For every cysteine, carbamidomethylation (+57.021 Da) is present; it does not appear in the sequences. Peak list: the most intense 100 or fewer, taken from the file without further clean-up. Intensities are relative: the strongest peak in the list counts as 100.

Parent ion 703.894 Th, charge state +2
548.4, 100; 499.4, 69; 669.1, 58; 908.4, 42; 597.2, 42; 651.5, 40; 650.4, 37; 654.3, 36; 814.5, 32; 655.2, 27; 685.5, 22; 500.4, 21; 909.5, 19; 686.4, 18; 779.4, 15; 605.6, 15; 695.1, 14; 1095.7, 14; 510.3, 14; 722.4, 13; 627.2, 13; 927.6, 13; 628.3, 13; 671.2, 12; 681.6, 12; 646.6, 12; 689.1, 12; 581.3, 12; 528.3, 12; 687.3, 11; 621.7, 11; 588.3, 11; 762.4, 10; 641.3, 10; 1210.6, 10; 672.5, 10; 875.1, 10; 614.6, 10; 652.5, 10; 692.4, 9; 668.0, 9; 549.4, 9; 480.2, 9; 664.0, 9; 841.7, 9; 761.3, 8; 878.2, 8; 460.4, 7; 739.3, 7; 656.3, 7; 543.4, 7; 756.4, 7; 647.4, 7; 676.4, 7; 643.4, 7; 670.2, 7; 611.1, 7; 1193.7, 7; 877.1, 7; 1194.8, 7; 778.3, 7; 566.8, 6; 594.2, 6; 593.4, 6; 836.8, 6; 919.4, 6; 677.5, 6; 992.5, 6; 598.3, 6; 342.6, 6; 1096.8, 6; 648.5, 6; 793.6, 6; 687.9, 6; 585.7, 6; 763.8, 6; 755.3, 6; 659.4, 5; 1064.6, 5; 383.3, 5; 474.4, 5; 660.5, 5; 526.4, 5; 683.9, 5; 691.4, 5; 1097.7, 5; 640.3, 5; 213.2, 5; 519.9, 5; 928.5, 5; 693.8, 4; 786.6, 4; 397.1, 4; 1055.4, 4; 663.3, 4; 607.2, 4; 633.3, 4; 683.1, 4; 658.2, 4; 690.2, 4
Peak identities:
mz,ion
499.4,y4
685.5,y6
814.5,y7
927.6,y8
1095.7,y10
548.4,y10++
1210.6,y11
654.3,y12++
480.2,b5
593.4,b6
722.4,b7
793.6,b8
908.4,b9
1193.7,y11-NH3
695.1,precursor-H2O++
500.4,y4 iso1
928.5,y8 iso1
1096.8,y10 iso1
Sequence: VPDPALEADPVKR, 99%
Modified residues: none; Molecular formula: C62H103N17O20; Monoisotopic mass: 1405.7565 Da; Share of listed intensity explained: 35%; Measured neutral mass: 1405.773 Da

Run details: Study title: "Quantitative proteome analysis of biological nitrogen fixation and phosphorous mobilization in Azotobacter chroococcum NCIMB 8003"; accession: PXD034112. Sample details: organism: Azotobacter chroococcum; strain: NCIMB 8003; material: cells. Enzyme used for proteolysis: trypsin. Mass spectrometer: Orbitrap Fusion. Fragmentation method: CID. The fragment scans are low resolution (about ±0.5 m/z).